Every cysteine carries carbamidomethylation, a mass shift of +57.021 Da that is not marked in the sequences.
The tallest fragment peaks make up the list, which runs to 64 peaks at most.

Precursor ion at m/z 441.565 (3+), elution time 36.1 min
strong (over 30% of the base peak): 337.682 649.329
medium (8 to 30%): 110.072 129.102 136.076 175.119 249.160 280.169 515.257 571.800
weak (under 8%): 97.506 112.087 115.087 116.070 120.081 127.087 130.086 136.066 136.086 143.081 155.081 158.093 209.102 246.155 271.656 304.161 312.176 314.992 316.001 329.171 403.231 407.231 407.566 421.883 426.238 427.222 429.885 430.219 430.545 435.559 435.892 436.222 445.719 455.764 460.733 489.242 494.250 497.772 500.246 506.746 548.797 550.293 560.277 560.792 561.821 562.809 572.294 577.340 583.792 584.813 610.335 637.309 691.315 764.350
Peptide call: YLRTDDRVER
Certainty: very high, 99%
PTMs: none; Molecular formula: C55H91N19O19; Calculated monoisotopic mass: 1321.6739 Da; Matched intensity: 66%; Bond coverage: 6 of 9; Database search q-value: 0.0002; Protein's organism: Homo sapiens
Ions assigned: 112.087 is R-NH3 immonium | 136.076 is Y immonium | 158.093 is y1-NH3 | 175.119 is y1 | 249.160 is a2 | 271.656 is y4-NH3++ | 280.169 is y4++ | 304.161 is y2 | 329.171 is y5-NH3++ | 337.682 is y5++ | 403.231 is y3 | 435.559 is precursor-H2O+++ | 435.892 is precursor-NH3+++ | 436.222 is precursor-NH3+++ iso1 | 445.719 is y7++ | 460.733 is b7++ | 500.246 is internal DRVE | 515.257 is y8-NH3++ | 571.800 is y9-NH3++ | 649.329 is b5 | 764.350 is b6

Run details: The study's record names Homo sapiens and Mus musculus. For digestion, trypsin was used. These spectra were measured on Q Exactive.